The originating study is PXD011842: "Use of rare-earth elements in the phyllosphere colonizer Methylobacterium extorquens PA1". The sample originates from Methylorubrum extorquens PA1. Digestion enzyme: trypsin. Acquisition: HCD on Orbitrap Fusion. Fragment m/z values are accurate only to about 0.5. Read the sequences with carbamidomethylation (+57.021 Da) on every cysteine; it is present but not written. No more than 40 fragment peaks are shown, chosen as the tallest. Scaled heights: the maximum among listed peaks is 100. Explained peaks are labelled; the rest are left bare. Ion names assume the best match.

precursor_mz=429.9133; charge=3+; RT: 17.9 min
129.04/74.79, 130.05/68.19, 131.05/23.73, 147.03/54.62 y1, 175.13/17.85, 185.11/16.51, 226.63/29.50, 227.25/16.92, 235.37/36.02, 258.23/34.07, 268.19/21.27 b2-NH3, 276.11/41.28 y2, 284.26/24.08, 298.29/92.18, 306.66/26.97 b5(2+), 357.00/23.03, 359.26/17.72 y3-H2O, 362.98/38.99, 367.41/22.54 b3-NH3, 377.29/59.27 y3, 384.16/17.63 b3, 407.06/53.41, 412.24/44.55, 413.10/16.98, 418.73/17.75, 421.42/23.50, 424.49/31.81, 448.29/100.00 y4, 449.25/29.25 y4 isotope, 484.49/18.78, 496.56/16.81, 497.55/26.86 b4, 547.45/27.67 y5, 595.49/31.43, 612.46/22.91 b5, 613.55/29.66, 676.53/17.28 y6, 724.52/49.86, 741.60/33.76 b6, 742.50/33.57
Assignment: KRVLDEVATEK
ID confidence: 0.99
Alternative assignments: none close
Modifications: none | Precursor mass error: -1.0 ppm